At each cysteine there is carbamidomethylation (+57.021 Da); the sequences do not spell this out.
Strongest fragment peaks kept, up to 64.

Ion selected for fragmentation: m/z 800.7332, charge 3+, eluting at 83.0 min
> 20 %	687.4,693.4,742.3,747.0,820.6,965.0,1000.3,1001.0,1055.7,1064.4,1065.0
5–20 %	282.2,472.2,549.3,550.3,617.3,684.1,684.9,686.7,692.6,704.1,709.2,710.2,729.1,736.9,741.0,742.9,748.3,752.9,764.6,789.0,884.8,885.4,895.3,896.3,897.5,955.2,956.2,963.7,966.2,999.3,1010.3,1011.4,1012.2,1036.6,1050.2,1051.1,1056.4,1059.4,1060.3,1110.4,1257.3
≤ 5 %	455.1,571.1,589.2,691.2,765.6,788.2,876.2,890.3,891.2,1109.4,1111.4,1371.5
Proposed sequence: SGQQACEGVGSFLLYSVHEGIR[+6.0201] (prob. 90%)
Theoretical neutral mass: 2399.1635 Da | Explained intensity: 37% | Cleavages seen: 8 of 21 | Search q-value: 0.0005 | Protein: Prolow-density lipoprotein receptor-related protein 1 (Lrp1, Q91ZX7) | Protein positions: 1882-1903 | Order not shown by the fragments: S1-G2, G8-V9, G10-V17, H18-R22
Identified fragments: [(455.1, "b5-NH3"), (472.2, "b5"), (617.3, "y5"), (742.3, "y13++"), (752.9, "y20+++"), (820.6, "y15++"), (884.8, "y16++"), (956.2, "y17-H2O++ or b10-H2O"), (965.0, "y17++"), (1000.3, "y18++"), (1055.7, "y19-H2O++"), (1064.4, "y19++")]

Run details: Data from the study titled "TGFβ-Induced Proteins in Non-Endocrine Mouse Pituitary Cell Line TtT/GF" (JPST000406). Sampled organism(s): Mus musculus. Recorded for this sample: strain: TtT/GF; material: cultured cells; silac mix: vehicle (light) and SB431542 TGFβ receptor I inhibitor (heavy); fraction: fraction 8. Proteins were subjected to digestion with trypsin. Source instrument: LTQ Orbitrap. MS2 resolution: low (0.5 m/z tolerance).